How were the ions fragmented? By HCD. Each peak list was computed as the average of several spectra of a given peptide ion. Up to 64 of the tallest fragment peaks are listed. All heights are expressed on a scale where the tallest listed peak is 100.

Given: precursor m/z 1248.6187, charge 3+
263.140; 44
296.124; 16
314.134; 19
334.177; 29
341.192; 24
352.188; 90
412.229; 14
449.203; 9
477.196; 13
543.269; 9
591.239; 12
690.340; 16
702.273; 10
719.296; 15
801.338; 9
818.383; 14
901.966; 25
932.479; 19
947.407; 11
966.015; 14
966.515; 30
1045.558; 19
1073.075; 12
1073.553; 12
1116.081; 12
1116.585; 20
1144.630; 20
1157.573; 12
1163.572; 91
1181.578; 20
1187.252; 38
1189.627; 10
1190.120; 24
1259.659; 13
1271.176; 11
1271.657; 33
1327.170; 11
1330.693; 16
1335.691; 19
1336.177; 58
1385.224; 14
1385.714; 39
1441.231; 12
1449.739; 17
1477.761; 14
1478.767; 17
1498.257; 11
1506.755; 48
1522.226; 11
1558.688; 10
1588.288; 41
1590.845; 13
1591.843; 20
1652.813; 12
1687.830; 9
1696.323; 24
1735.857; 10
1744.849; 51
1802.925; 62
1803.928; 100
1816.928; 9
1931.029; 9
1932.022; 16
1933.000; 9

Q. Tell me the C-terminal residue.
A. Lysine (K).

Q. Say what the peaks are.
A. 296.124 [internal PSE-H2O] | 314.134 [internal PSE] | 341.192 [y_3] | 412.229 [y_4] | 449.203 [internal FSN[Deamidated]V] | 477.196 [internal PSEY] | 543.269 [y_5] | 591.239 [internal PSEYN] | 690.340 [y_6] | 719.296 [internal PSEYNQ] | 901.966 [y_16++] | 932.479 [y_8] | 966.015 [y_17++] | 966.515 [y_17++ M+1] | 1045.558 [y_9] | 1073.075 [y_19++] | 1116.585 [y_20++] | 1144.630 [y_10] | 1163.572 [y_30+++] | 1181.578 [y_21-NH3++] | 1187.252 [y_31+++] | 1190.120 [y_21++] | 1259.659 [y_11] | 1271.657 [y_22++] | 1327.170 [y_23-H2O++] | 1330.693 [y_12] | 1336.177 [y_23++] | 1385.714 [y_24++] | 1441.231 [y_25-NH3++] | 1449.739 [y_25++] | 1477.761 [y_13] | 1478.767 [y_13 M+1] | 1498.257 [y_26-NH3++] | 1506.755 [y_26++] | 1588.288 [y_27++] | 1590.845 [y_14] | 1591.843 [y_14 M+1] | 1652.813 [y_28++] | 1696.323 [y_29++] | 1735.857 [y_30-H2O++] | 1744.849 [y_30++] | 1802.925 [y_16] | 1803.928 [y_16 M+1] | 1931.029 [y_17] | 1932.022 [y_17 M+1] | 1933.000 [y_17 M+2]

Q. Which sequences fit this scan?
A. LAAPSEYNQVEYFSN[Deamidated]VKPDLFADVINKFMAHGK, probability 0.98